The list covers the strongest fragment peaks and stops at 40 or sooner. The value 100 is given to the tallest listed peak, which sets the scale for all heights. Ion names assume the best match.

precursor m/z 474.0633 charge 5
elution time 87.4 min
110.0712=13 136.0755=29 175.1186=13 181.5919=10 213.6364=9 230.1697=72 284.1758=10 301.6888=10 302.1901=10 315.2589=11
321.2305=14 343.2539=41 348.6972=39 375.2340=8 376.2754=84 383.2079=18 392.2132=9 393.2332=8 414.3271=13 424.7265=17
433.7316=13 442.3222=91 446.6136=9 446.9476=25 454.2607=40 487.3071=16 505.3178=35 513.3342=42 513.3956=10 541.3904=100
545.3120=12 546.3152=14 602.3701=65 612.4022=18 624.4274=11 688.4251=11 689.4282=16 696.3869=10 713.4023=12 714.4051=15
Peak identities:
| m/z | ion |
|---|---|
| 376.2754 | y1 +K(+229.16) |
| 513.3342 | y2 +H |
| 612.4022 | y3 +V |
| 375.2340 | y4 2+ +H |
| 454.2607 | b2 +(+229.16)-SH |
| 284.1758 | b3 2+ +L |
| 696.3869 | b4 +E |
| 348.6972 | b4 2+ |
| 392.2132 | b5 2+ +S |
| 383.2079 | b5-H2O 2+ |
| 433.7316 | b6-H2O 2+ |
| 110.0712 | H immonium |
| 136.0755 | Y immonium |
| 230.1697 | tag ion |
Peptide matches:
  (+229.16)-SHLESTIYTQDLHVHK(+229.16): very high, 99%
Calculated mass: 2365.2796 Da | Intensity explained: 40% | Bond coverage: 8 of 15 | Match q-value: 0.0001 | Neutral mass: 2365.280 Da

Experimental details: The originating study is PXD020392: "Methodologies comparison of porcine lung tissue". Sample origin: Sus scrofa domesticus. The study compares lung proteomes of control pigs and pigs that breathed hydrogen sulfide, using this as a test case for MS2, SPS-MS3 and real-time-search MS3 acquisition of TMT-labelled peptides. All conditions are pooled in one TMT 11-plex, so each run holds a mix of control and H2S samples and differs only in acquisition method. Sample conditions: material: lung tissue; tmt mix: control and hydrogen sulfide inhalation lung samples; fraction: fraction 4. Proteins were cut into peptides with trypsin. Tandem mass spectra were obtained on Orbitrap Fusion Lumos by means of HCD fragmentation.